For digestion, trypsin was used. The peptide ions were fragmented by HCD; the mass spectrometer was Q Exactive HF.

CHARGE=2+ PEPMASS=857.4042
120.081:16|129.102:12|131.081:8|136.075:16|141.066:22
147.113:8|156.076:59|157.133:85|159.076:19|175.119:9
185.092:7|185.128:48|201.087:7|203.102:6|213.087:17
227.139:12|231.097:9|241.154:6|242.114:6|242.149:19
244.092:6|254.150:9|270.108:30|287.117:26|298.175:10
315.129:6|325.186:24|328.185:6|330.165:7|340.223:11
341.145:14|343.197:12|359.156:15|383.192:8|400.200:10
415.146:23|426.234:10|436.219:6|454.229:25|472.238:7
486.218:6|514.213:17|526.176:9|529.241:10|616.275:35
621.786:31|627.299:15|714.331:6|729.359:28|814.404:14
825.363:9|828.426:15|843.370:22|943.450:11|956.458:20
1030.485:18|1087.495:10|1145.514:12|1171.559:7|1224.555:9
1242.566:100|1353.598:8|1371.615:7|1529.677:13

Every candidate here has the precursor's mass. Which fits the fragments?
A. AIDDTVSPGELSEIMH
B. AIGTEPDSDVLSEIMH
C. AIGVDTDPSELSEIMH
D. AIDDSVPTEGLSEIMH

Answer: B
Number of matched b and y ions: 8 for A, 18 for B, 9 for C and 8 for D.

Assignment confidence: 0.99
Peak assignments:
* 156.076 = y_1 +H
* 287.117 = y_2 +M
* 400.200 = y_3 +I
* 529.241 = y_4 +E
* 616.275 = y_5 +S
* 729.359 = y_6 +L
* 828.426 = y_7 +V
* 943.450 = y_8 +D
* 1030.485 = y_9 +S
* 1145.514 = y_10 +D
* 1242.566 = y_11 +P
* 621.786 = y_11(2+)
* 1371.615 = y_12 +E
* 1529.677 = y_14 +GT
* 185.128 = b_2 +AI
* 242.149 = b_3 +G
* 343.197 = b_4 +T
* 472.238 = b_5 +E
* 1224.555 = y_11-H2O
* 1353.598 = y_12-H2O
* 325.186 = b_4-H2O
* 454.229 = b_5-H2O
* 157.133 = a_2
* 131.081 = int GT-CO
* 141.066 = int GT-H2O
* 159.076 = int GT
* 185.092 = int PD-CO
* 203.102 = int TE-CO
* 213.087 = int PD
* 231.097 = int TE
* 328.185 = int DVL
* 330.165 = int LSE
* 415.146 = int PDSD
* 514.213 = int PDSDV
* 627.299 = int PDSDVL